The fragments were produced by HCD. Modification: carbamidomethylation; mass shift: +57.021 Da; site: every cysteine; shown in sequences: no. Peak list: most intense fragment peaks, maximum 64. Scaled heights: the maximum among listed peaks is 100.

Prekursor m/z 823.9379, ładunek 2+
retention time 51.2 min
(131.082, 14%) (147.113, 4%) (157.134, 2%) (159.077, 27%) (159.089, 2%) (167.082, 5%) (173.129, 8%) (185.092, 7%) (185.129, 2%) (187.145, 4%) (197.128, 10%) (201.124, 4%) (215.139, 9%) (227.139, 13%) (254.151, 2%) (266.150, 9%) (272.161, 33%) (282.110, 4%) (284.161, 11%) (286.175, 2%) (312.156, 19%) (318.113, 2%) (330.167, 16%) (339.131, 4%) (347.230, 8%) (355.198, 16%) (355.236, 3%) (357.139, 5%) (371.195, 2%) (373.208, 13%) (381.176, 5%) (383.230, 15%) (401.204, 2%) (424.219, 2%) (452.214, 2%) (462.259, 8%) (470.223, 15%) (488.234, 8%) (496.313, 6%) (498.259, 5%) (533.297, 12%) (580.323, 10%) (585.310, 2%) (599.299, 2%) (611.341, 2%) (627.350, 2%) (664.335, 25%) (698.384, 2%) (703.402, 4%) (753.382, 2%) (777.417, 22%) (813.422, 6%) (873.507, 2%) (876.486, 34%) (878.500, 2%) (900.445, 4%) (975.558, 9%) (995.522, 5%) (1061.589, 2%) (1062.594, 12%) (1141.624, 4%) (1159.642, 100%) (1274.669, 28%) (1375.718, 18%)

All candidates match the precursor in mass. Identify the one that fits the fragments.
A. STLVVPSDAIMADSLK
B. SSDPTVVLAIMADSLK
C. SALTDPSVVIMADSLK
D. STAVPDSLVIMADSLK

C, namely SALTDPSVVIMADSLK. b and y ions matched in the spectrum: 6 for A, 6 for B, 17 for C and 7 for D.

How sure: very strong, 99%
Explained peaks: 1159.64: y11 | 876.49: y8 | 272.16: b3 | 1274.67: y12 | 159.08: b2 | 664.34: y6 | 777.42: y7 | 312.16: internal-LTD-H2O | 1375.72: y13 | 355.20: b4-H2O | 330.17: internal-LTD | 470.22: b5-H2O | 383.23: internal-PSVV | 131.08: a2 | 373.21: b4 | 1062.59: y10 | 533.30: y5 | 284.16: internal-PSV | 580.32: y11++ | 197.13: internal-LT-H2O | 215.14: internal-LT | 266.15: internal-PSV-H2O | 975.56: y9 | 173.13: internal-SL-CO | 488.23: b5 | 347.23: y3 | 462.26: y4 | 185.09: internal-PS | 496.31: internal-PSVVI | 167.08: internal-PS-H2O | 1141.62: y11-H2O | 187.15: internal-LT-CO | 147.11: y1 | 201.12: internal-SL | 401.20: internal-ALTD | 753.38: b8-H2O | 254.15: b3-H2O | 286.18: internal-ALT | 157.13: internal-AL-CO | 318.11: internal-MAD | 185.13: internal-AL